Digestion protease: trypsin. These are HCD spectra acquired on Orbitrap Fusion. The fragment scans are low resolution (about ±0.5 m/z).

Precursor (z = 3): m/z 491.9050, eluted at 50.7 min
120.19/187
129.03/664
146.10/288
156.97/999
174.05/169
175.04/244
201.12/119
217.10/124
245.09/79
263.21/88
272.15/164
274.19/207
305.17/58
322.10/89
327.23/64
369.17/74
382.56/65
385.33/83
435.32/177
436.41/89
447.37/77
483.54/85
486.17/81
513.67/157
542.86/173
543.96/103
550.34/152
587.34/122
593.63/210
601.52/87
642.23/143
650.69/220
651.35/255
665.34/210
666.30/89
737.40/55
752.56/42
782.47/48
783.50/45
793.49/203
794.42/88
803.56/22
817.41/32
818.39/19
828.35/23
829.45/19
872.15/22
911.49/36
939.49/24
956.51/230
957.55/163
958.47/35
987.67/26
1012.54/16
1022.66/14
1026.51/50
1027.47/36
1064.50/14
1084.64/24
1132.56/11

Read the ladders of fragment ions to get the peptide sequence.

Since the precursor at m/z 491.9050 has charge 3+, its neutral mass is 1472.693 Da.

y series, reading in from the C-terminus, initial value water plus a proton (19.018):
y1 175.04: +156.02 = R
y2 322.10: +147.06 = F
y3 435.32: +113.22 = L/I
y4 550.34: +115.02 = D
y5 665.34: +115.00 = D
y6 793.49: +128.15 = K/Q
y7 956.51: +163.02 = Y
y8 1084.64: +128.13 = K/Q
Step from the final y ion to the whole peptide (MH+): 389.06 = residues left unassigned

These singly charged ions give only part of the sequence: [389.06](K/Q)Y(K/Q)DDLFR. I and L are not distinguished.

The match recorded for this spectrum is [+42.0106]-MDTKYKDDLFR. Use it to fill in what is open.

[+42.0106]-MDT weighs 389.126, for the gap of 389.06.
Total: 1472.697 Da calculated, 1472.693 Da from the precursor.

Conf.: firm
Annotation:
120.19,immonium F
146.10,a_1
174.05,b_1
175.04,y_1
305.17,y_2-NH3
322.10,y_2
435.32,y_3
486.17,prec-H2O+++
542.86,y_8++
550.34,y_4
593.63,y_9++
650.69,b_10++ or y_10++
665.34,y_5
666.30,y_5 isotope
793.49,y_6
794.42,y_6 isotope
939.49,y_7-NH3
956.51,y_7
957.55,y_7 isotope
1084.64,y_8